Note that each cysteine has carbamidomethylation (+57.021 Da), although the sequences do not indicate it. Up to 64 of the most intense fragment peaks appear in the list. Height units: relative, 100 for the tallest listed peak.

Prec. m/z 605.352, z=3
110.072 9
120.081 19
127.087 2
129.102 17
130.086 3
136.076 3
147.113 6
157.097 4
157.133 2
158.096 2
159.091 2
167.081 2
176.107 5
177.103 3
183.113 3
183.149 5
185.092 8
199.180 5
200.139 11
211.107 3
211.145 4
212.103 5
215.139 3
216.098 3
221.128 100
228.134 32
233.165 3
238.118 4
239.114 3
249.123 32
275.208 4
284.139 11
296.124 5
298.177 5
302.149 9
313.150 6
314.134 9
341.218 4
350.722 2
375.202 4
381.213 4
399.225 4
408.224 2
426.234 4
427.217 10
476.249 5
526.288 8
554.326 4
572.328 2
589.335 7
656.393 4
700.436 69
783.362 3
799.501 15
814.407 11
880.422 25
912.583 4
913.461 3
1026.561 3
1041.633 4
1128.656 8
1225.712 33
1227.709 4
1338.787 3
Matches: {"TFLNLPSEIVPNTLKK": "99%"}
Formula: C84H140N20O24 | Intensity explained: 78% | Cleavages seen: 10 of 15 | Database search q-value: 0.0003 | Observed mass: 1813.034 Da
Assigned peaks: 120.081 is Imm-F, 129.102 is y1-H2O, 130.086 is y1-NH3, 147.113 is y1, 157.097 is internal-PS-CO, 167.081 is internal-PS-H2O, 183.149 is internal-LP-CO, 185.092 is internal-PS, 200.139 is internal-LN-CO, 211.145 is internal-LP, 212.103 is internal-PN, 215.139 is internal-TL, 216.098 is internal-NT, 221.128 is a2, 228.134 is internal-LN, 249.123 is b2, 275.208 is y2, 296.124 is internal-PSE-H2O, 298.177 is internal-LPS, 313.150 is internal-PNT, 314.134 is internal-PSE, 341.218 is internal-LNL, 350.722 is y6²⁺, 375.202 is internal-FLN, 426.234 is internal-PNTL, 427.217 is internal-LPSE, 476.249 is b4, 526.288 is internal-PSEIV, 554.326 is internal-PNTLK, 589.335 is b5, 700.436 is y6, 799.501 is y7, 912.583 is y8, 1041.633 is y9, 1128.656 is y10, 1225.712 is y11, 1338.787 is y12

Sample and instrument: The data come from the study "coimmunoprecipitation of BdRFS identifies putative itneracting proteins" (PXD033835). The sample was prepared from Brachypodium distachyon. Experimental condition: material: leaf; health: healthy; extract: co-immunoprecipitation eluate, in-gel trypsin digest. Enzyme used for proteolysis: trypsin. Run on Q Exactive HF. Fragment m/z values are singly charged equivalents where a charge could be assigned, and as recorded otherwise.